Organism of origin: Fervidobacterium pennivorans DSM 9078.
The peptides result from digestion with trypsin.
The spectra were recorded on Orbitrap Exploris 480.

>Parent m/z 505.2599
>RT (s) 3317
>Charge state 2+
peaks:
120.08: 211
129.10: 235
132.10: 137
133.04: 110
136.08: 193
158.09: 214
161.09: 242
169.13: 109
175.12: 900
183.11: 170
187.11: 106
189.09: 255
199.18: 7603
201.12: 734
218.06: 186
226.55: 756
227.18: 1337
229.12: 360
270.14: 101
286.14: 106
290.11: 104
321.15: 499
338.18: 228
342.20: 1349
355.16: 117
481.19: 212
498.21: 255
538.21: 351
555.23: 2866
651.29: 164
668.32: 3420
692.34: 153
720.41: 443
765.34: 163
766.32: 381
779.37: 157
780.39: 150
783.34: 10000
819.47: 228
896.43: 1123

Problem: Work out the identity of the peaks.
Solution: 175.12 -> y1 +R | 338.18 -> y2 +Y | 498.21 -> y3 +C[Carbamidomethyl] | 555.23 -> y4 +G | 668.32 -> y5 +I | 783.34 -> y6 +D | 896.43 -> y7 +I | 227.18 -> b2 +LI | 342.20 -> b3 +D | 158.09 -> y1-NH3 | 321.15 -> y2-NH3 | 481.19 -> y3-NH3 | 538.21 -> y4-NH3 | 651.29 -> y5-NH3 | 765.34 -> y6-H2O | 766.32 -> y6-NH3 | 199.18 -> a2 | 201.12 -> int(ID-CO) | 218.06 -> int(GC[Carbamidomethyl]) | 229.12 -> int(ID) | 286.14 -> int(DIG) | 133.04 -> imm(C(cam)) | 136.08 -> imm(Y)

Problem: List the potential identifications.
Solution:
#1 LIDIGC[Carbamidomethyl]YR | 99%

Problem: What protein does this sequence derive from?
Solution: Small ribosomal subunit protein uS13 (rpsM, H9UD72), residues 81 to 88.